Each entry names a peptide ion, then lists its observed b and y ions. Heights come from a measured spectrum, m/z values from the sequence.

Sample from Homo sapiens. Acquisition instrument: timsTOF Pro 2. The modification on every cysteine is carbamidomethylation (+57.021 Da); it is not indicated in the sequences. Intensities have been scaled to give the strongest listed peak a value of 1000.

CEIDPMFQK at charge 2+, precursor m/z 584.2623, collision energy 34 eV
403.165,1000 <b3>
650.333,910 <y5>
422.240,888 <y3>
290.081,832 <b2>
615.244,798 <b5>
553.280,697 <y4>
878.444,674 <y7>
518.192,652 <b4>
765.360,652 <y6>
1007.487,360 <y8>
893.353,225 <b7>

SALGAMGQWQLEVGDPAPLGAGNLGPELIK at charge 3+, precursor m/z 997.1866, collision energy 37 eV
639.874,1000 <y13 2+>
723.919,966 <y15 2+>
940.546,773 <y9>
1068.605,682 <y11>
1278.742,602 <y13>
400.219,580 <b5>
1272.604,455 <b12>
1143.562,409 <b11>
1011.583,364 <y10>
716.340,227 <b8>
1543.721,125 <b15>
1349.779,114 <y14>
656.398,102 <y6>
859.478,102 <y18 2+>

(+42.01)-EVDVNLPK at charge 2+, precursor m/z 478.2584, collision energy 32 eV
685.388,1000 <y6>
712.351,722 <b6>
357.250,505 <y3>
570.361,412 <y5>
784.456,217 <y7>

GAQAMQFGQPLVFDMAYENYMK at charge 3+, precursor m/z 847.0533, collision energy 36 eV
587.261,1000 <b6>
1129.546,990 <b11>
684.302,792 <y5>
734.329,762 <b7>
847.365,743 <y6>
919.409,743 <b9>
555.260,624 <y4>
459.202,584 <b5>
582.739,535 <y9 2+>
918.403,505 <y7>
1206.047,505 <y20 2+>
810.875,426 <y13 2+>
1410.607,416 <y11>
1228.614,317 <b12>
1049.443,287 <y8>
1311.538,198 <y10>
1164.470,188 <y9>